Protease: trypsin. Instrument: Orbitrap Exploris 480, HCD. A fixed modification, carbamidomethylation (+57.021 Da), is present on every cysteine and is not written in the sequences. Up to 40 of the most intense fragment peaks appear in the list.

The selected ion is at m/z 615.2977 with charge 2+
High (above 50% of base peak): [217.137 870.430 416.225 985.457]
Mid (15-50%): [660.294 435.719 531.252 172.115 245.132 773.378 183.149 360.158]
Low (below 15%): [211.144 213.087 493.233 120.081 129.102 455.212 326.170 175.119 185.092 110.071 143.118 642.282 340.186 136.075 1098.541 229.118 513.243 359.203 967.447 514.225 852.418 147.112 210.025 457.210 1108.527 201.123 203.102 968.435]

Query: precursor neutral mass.
In daltons, 1228.581, from (m/z − 1.00728) × 2.

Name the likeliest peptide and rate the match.
MIDPIEN[+0.9840]GPSR
Certainty: 0.99
Other contenders: none close

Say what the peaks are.
175.119 (y1), 359.203 (y3), 416.225 (y4), 531.252 (y5), 660.294 (y6), 773.378 (y7), 870.430 (y8), 435.719 (y8++), 985.457 (y9), 493.233 (y9++), 1098.541 (y10), 245.132 (b2), 360.158 (b3), 457.210 (b4), 968.435 (b9), 513.243 (y5-H2O), 514.225 (y5-NH3), 642.282 (y6-H2O), 852.418 (y8-H2O), 967.447 (y9-H2O), 217.137 (a2), 183.149 (internal PI-CO), 185.092 (internal PS), 201.123 (internal ID-CO), 211.144 (internal PI), 213.087 (internal DP), 229.118 (internal ID), 326.170 (internal IDP), 340.186 (internal PIE), 455.212 (internal DPIE)

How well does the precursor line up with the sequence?
Computed m/z 615.2952, giving +4.1 ppm error.

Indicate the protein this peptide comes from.
thioredoxin-dependent peroxiredoxin (HID58_018435, A0ABQ8D9V1, Brassica napus), residues 114 to 124; it is shared, with other genes numbering 4.

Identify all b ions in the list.
b2, b3, b4 and b9.

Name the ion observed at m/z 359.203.
At m/z 359.203: y3, corresponding to the last 3 residues (PSR), charge 1+.